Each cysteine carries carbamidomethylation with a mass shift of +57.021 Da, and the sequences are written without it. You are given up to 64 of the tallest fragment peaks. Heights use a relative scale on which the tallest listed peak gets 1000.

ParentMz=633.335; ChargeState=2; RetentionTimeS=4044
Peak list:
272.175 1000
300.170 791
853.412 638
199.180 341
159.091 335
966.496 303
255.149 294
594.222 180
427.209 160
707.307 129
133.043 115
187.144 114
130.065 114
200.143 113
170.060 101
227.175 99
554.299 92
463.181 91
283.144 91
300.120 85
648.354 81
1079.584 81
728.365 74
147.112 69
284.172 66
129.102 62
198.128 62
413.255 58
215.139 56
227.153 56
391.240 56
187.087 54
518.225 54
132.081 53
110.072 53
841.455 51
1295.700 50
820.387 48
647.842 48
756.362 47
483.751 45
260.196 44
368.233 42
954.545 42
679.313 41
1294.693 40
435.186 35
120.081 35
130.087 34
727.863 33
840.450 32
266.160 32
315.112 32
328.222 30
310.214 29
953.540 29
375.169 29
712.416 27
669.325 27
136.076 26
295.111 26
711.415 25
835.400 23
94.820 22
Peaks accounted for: 129.102 = y1-H2O | 130.087 = y1-NH3 | 136.076 = immonium Y | 147.112 = y1 | 159.091 = immonium W | 260.196 = y2 | 272.175 = a2 | 295.111 = YM internal | 300.120 = PSD internal | 300.170 = b2 | 391.240 = y3 | 413.255 = b3 | 427.209 = y7++ | 463.181 = PSDY internal | 483.751 = y8++ | 554.299 = y4 | 594.222 = PSDYM internal | 669.325 = y5 | 707.307 = PSDYMI internal | 756.362 = y6 | 835.400 = y7-H2O | 853.412 = y7 | 966.496 = y8 | 1079.584 = y9
Peptide call: WLLPSDYMIK (prob. 99%)
Modifications: none
Chemical formula: C61H92N12O15S
Calculated mass: 1264.6526 Da
Intensity explained: 62%
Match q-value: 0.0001
From protein: Obscurin (PSYICH_LOCUS8494, A0A9P0GFX6)
Protein positions: 4375-4384
Protein's organism: Psylliodes chrysocephalus
Observed mass: 1264.655 Da
Residues the ladder does not order: none
Probable second peptide in the scan: LITICPGWIESNILHK (3+, m/z 632.01): 227.175 = b2 | 284.172 = y2 | 328.222 = b3 | 711.415 = y6 | 840.450 = y7 | 953.540 = y8

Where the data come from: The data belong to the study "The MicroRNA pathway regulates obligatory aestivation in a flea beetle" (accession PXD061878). The biological material was derived from Psylliodes chrysocephalus. Experimental condition: material: whole body, adult females (pool of 4). The peptides come from proteins digested with trypsin. The mass spectrometer used was Q Exactive, with HCD as the fragmentation method.